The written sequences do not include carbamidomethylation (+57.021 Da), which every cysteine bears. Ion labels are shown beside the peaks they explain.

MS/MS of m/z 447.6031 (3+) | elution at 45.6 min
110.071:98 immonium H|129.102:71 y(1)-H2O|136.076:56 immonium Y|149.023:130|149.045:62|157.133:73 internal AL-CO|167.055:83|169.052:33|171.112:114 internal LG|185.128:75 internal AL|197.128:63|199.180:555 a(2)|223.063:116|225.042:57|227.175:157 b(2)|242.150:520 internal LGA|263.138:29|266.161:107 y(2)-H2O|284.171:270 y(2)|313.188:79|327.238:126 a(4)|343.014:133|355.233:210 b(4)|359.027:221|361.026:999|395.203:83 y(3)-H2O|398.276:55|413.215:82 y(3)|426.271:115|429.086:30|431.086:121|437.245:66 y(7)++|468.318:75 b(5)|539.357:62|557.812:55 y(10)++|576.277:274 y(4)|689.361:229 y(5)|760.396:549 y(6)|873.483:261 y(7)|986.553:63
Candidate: ILGALLAIYEHK
Probability: 99%
Formula: C64H105N15O16
Mass error: +0.8 ppm
Backbone bonds with an ion: 8 of 11
Protein: Glucose-6-phosphate isomerase (NEZAVI_LOCUS11364, A0A9P0HHF3)
Protein's organism: Nezara viridula

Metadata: The sample originates from Nezara viridula. Sample conditions: material: salivary glands; sex and stage: mature female; extract: soluble protein extract, trypsin digest. Digestion protease: trypsin. Data acquired on Q Exactive Plus.